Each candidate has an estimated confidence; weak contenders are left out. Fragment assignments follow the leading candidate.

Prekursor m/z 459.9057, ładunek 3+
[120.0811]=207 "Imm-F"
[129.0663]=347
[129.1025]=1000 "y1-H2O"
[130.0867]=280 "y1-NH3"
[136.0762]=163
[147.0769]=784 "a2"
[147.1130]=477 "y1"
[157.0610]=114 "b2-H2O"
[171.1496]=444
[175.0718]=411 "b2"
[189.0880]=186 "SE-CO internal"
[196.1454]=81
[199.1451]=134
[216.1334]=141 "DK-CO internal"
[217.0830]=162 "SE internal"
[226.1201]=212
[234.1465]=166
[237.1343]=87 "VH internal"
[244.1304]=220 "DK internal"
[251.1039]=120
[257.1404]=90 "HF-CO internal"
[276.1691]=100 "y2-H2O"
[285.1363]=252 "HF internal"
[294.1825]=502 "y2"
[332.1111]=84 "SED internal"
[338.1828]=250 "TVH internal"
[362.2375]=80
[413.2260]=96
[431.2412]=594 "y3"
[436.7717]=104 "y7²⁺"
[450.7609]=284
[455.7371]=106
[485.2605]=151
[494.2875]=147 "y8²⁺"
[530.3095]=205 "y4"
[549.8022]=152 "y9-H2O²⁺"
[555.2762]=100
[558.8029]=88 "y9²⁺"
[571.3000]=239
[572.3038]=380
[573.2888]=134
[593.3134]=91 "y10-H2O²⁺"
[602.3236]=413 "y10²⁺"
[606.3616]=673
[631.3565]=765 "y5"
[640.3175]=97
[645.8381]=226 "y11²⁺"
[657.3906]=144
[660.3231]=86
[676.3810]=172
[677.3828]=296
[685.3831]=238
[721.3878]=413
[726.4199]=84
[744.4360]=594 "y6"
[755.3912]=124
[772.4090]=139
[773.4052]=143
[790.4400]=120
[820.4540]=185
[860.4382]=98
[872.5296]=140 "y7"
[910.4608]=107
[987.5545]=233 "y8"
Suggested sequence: SSSEDKITVHFK (prob. 99%)
Modified residues: none | Chemical formula: C60H96N16O21 | Cleavages seen: 11 of 11 | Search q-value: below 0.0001 | Observed mass: 1376.695 Da | Order taken from the database: none
Probably co-isolated: VVDPFSKK, charge 2, m/z 460.27; its peaks: 199.1451 = b2, 362.2375 = y3, 606.3616 = y5, 721.3878 = y6, 820.4540 = y7

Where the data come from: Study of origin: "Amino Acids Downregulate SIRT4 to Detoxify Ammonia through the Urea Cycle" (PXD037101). Derived from Mus musculus. Conditions of this sample: material: liver; extract: carbamyl-lysine peptide immunoenrichment. The peptides come from proteins digested with trypsin. These are HCD spectra acquired on Orbitrap Fusion Lumos.